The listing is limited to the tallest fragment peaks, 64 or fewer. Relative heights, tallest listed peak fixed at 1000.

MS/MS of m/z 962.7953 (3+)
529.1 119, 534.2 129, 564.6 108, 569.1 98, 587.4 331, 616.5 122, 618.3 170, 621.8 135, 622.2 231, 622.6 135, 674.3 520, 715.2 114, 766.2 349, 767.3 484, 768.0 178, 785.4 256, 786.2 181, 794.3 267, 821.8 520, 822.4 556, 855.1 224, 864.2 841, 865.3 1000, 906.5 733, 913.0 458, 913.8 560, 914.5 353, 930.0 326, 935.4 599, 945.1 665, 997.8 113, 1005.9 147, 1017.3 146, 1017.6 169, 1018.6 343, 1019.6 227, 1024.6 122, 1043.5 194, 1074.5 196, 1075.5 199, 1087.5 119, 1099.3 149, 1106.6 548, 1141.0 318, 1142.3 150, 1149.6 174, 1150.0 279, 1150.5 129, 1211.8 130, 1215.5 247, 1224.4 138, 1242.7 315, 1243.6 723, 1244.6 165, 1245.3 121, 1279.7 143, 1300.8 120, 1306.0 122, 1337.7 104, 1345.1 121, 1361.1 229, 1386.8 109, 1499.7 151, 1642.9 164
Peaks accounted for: y16(3+) = 534.2 | y6 = 618.3 | y12(2+) = 621.8 | b12(2+) = 766.2 | b13(2+) = 794.3 | y17(2+) = 864.2 | y9 = 914.5 | y10-18 = 1024.6 | y12 = 1242.7 | b24(2+) = 1306.0
Interpretation: [Acetyl]-MSDYFTFPKQENGGISKQPATPGSTR
Confidence in the match: 75%
Next best: MSDYFTFPK[Acetyl]QENGGISKQPATPGSTR (confidence 10%)
Observed mass: 2885.364 Da

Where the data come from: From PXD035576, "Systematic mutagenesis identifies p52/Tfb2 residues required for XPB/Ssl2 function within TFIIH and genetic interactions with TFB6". Organism(s): Saccharomyces cerevisiae. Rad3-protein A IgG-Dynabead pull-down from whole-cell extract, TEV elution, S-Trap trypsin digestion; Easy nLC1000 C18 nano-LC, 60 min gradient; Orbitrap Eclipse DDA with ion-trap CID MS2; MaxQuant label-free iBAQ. Recorded for this sample: material: Rad3-protein A immunoprecipitate (TFIIH) from whole-cell extract; medium: CSM minus leucine; extract: IgG pull-down, TEV elution, trypsin digest. Enzyme: trypsin. Analysis was carried out on Orbitrap Eclipse. Fragment masses are of low resolution, good to about 0.5 m/z.